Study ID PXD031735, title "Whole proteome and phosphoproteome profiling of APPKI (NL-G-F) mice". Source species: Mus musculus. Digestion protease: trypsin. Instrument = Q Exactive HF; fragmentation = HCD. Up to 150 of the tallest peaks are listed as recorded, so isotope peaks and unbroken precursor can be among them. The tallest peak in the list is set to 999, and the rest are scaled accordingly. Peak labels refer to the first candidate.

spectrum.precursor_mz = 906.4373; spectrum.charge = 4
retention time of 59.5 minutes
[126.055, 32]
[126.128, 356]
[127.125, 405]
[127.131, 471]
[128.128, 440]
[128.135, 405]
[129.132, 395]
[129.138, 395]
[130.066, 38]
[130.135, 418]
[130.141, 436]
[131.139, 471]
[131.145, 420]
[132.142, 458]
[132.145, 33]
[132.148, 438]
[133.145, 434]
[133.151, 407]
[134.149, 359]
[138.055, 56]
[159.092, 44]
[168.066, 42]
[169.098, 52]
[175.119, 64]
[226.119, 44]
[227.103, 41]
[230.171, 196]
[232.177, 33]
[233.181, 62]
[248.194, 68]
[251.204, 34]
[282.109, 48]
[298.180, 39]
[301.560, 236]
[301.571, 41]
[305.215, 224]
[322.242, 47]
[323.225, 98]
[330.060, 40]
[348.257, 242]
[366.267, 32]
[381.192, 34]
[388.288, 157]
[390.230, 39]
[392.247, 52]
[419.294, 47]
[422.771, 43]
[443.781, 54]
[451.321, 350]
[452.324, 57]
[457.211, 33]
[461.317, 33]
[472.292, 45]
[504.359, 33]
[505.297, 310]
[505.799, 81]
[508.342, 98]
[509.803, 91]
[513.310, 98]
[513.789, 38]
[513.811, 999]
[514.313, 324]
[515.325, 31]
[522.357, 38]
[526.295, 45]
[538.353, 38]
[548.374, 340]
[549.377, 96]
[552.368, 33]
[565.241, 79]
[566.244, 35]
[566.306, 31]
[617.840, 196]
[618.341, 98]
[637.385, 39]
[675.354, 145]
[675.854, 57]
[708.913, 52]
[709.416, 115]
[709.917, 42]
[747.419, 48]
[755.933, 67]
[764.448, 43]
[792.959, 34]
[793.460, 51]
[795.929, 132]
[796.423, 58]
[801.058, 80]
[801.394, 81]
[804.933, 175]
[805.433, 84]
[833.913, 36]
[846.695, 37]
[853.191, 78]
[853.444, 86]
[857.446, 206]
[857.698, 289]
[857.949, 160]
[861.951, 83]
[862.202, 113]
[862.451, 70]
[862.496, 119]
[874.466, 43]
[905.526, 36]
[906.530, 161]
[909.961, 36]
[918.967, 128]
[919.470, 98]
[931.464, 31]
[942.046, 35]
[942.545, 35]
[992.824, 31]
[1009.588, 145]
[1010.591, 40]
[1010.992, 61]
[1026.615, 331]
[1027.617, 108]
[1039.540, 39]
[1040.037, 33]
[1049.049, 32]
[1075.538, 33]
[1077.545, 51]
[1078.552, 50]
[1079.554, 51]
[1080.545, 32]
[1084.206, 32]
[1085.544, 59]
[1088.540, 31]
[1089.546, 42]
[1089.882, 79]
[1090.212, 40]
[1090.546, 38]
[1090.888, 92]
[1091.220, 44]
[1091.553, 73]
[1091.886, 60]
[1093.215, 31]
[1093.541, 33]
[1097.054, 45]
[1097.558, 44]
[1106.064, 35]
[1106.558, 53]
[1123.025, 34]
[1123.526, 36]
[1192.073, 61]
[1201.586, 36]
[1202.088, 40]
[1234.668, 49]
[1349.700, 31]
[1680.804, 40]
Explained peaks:
451.321 y1 +K(tmtpro)
508.342 y2 +G
637.385 y3 +E
862.496 y5 +PQ
509.803 y6++ +R
1234.668 y8 +SE
617.840 y8++
1349.700 y9 +D
675.354 y9++
461.317 b1 +(tmtpro)-R
443.781 b5++
472.292 b6++ +G
909.961 y14-H3PO4++
1010.992 y16-H3PO4++
515.325 b2-NH3
1026.615 b7-H3PO4
513.811 b7-H3PO4++
804.933 b12-H3PO4++
1088.540 b17-H3PO4++
504.359 a2
381.192 internal-PPW
159.092 imm W
305.215 cleaved tag
126.128 tag reporter
127.125 tag reporter
127.131 tag reporter
128.128 tag reporter
128.135 tag reporter
129.132 tag reporter
129.138 tag reporter
130.135 tag reporter
130.141 tag reporter
131.139 tag reporter
131.145 tag reporter
132.142 tag reporter
132.145 tag reporter
132.148 tag reporter
133.145 tag reporter
133.151 tag reporter
134.149 tag reporter
452.324 y1 M+1
514.313 b7-H3PO4++ M+1
618.341 y8++ M+1
675.854 y9++ M+1
805.433 b12-H3PO4++ M+1
1027.617 b7-H3PO4 M+1
First choice: (tmtpro)-RAPTRGT(ph)PPWSDGLT(ph)TDDSERPQEGK(tmtpro)
Confidence in the match: moderate
Close rivals: (tmtpro)-RAPTRGT(ph)PPWSDGLTT(ph)DDSERPQEGK(tmtpro) - very low
Protein match: Rab-like protein 6 (Rabl6, Q5U3K5)
Protein's organism: Mus musculus